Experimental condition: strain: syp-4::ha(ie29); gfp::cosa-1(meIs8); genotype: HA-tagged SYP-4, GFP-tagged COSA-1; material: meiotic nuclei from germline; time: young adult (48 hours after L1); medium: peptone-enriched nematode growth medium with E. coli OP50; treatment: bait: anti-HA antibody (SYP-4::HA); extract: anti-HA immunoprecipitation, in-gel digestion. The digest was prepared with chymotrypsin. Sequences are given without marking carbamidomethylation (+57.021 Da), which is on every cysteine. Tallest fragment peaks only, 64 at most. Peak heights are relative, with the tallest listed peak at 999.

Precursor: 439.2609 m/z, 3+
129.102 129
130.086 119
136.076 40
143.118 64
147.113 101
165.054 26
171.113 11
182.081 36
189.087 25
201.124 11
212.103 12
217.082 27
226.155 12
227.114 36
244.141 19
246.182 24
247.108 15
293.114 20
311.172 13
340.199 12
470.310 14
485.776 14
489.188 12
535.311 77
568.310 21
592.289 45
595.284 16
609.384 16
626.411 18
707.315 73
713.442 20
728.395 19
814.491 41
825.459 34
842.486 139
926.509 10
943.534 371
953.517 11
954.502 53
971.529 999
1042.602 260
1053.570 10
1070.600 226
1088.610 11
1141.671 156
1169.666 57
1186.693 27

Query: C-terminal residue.
Lysine, i.e. K.

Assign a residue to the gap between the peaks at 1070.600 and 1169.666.
A gap of 99.066 fits valine (V), residue mass 99.068.

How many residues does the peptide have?
11 residues.

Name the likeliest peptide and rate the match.
* SRIIRSEEVVK [confident]

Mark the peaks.
129.102 [y1-H2O], 130.086 [y1-NH3], 147.113 [y1], 189.087 [int. SE-CO], 217.082 [int. SE], 227.114 [b2-NH3], 244.141 [b2], 246.182 [y2], 340.199 [b3-NH3], 470.310 [b4], 609.384 [b5-NH3], 626.411 [b5], 713.442 [b6], 814.491 [a7], 825.459 [b7-NH3], 842.486 [b7], 943.534 [a8], 953.517 [b8-H2O], 954.502 [b8-NH3], 971.529 [b8], 1042.602 [a9], 1053.570 [b9-NH3], 1070.600 [b9], 1141.671 [a10], 1169.666 [b10]

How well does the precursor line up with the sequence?
Theoretical m/z 439.2613; mass error -0.8 ppm.

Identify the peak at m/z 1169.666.
Peak at m/z 1169.666, assigned b10: the first 10 residues (SRIIRSEEVV), charge 1+.

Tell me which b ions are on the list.
b2, b4, b5, b6, b7, b8, b9 and b10.

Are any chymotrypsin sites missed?
No, none.